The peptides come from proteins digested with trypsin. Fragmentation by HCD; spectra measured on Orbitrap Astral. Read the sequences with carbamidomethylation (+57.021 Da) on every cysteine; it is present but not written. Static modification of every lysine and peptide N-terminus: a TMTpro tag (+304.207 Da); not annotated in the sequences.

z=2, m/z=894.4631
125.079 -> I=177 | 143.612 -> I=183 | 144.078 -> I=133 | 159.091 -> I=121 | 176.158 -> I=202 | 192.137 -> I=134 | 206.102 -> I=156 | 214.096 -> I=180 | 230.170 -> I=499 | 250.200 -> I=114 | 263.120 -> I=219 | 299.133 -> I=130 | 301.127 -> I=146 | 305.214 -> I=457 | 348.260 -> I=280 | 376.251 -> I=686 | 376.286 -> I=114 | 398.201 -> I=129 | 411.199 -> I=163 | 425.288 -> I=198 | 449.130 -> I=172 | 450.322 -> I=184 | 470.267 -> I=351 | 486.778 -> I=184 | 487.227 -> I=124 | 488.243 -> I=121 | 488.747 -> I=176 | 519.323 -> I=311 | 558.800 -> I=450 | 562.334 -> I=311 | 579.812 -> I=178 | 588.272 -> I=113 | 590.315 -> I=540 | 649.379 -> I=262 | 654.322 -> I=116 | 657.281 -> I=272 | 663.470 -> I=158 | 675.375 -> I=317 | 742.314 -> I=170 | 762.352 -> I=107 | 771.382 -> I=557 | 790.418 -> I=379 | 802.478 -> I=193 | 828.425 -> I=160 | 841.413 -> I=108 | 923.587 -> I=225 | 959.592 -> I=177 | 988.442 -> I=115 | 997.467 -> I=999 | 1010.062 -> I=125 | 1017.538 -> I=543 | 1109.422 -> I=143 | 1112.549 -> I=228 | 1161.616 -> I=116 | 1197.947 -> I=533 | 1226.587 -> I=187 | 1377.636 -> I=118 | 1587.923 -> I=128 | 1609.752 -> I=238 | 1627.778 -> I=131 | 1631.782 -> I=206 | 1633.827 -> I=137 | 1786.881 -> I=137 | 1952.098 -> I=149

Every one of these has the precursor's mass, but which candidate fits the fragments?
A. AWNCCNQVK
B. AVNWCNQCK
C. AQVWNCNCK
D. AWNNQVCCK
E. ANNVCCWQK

D, which is AWNNQVCCK.

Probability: 0.98
Ions assigned: [(771.382, "y3"), (1112.549, "y6"), (1226.587, "y7"), (376.251, "b1"), (562.334, "b2"), (790.418, "b4"), (1017.538, "b6"), (348.260, "a1"), (159.091, "imm(W)"), (305.214, "intact tag")]